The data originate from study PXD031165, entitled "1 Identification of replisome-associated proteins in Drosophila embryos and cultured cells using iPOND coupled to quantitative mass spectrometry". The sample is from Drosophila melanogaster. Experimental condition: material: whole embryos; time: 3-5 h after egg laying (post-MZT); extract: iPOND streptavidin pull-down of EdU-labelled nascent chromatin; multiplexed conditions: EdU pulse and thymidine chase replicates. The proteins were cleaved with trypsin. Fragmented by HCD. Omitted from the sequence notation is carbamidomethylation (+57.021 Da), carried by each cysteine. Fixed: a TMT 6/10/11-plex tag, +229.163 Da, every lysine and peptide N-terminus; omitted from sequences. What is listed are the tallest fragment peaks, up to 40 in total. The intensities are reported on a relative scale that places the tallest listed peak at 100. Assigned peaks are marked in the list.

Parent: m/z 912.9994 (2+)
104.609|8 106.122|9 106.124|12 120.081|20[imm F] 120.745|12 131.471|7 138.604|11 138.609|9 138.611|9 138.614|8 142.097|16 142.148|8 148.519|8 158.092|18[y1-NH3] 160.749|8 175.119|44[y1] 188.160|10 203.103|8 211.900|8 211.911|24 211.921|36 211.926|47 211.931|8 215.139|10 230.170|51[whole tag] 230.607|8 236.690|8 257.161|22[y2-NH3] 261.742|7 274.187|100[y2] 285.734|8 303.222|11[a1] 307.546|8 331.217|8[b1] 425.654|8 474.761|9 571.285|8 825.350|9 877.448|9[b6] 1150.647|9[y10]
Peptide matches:
#1 TNTETTIVFLSDVR (0.90)
Mods: only the fixed ones
Chemical formula: C77[13C]4H134N19[15N]O27
Monoisotopic mass: 1823.9832 Da
Share of listed intensity explained: 46%
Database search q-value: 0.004